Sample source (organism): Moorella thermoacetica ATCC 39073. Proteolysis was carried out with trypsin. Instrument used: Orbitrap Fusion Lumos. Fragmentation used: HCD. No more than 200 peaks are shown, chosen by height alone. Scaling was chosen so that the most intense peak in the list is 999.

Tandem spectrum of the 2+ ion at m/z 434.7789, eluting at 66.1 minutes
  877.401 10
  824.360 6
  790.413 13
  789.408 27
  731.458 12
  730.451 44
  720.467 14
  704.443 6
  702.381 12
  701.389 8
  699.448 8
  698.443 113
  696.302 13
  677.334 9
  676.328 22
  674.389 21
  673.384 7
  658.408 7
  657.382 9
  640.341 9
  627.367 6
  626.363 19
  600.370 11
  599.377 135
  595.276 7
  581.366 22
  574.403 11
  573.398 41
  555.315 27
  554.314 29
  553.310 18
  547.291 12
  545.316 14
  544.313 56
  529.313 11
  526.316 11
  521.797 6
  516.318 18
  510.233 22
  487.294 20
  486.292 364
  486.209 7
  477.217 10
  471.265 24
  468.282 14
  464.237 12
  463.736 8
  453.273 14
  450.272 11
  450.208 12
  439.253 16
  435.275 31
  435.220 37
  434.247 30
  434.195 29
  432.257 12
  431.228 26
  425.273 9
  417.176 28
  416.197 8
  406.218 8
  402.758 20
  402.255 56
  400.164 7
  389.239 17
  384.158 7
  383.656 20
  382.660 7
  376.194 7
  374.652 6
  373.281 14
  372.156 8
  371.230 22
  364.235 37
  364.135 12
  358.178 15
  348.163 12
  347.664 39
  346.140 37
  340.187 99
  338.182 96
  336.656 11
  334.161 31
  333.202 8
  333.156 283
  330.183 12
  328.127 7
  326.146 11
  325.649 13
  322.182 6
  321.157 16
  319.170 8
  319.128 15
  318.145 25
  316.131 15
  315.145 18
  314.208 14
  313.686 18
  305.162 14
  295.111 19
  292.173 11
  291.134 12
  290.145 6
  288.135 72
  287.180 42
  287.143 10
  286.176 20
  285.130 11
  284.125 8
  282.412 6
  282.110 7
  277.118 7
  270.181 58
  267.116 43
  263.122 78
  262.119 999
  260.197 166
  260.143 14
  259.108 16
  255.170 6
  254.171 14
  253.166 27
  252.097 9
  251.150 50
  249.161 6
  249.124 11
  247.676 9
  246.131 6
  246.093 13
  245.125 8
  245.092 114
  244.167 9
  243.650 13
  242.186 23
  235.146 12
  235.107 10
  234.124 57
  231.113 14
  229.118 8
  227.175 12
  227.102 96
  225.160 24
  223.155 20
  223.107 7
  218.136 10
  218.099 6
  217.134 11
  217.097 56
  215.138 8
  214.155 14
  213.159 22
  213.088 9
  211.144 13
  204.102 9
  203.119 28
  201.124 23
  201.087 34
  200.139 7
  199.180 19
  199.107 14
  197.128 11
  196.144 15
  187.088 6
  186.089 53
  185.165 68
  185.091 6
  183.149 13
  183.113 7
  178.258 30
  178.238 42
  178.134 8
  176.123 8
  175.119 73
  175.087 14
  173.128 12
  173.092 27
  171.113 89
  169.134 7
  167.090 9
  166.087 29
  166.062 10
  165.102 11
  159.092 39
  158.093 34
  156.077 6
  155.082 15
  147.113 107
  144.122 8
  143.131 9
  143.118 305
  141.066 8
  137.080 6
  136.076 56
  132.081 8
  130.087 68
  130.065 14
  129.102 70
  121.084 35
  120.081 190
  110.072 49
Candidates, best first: {"GLVLPELK": 0.99}
Modified residues: none; Theoretical neutral mass: 867.5430 Da; Precursor error: +0.3 ppm; Share of listed intensity explained: 26%; Bonds covered: 6 of 7; Neutral mass: 867.543 Da; Residues whose order the peaks leave open: G1-L2
Identified fragments: 486.292: y(4)+, 143.118: a(2)+, 260.197: y(2)+, 599.377: y(5)+, 698.443: y(6)+, 147.113: y(1)+, 340.187: int LPE, 171.113: b(2)+, 129.102: y(1)-H2O+, 130.087: y(1)-NH3+, 270.181: b(3)+, 242.186: a(3)+, 581.366: y(5)-H2O+, 371.230: y(3)-H2O+, 487.294: y(4)+ 13C, 389.239: y(3)+, 439.253: int VLPE, 468.282: y(4)-H2O+, 453.273: int LPEL, 243.650: y(4)++, 144.122: a(2)+ 13C, 699.448: y(6)+ 13C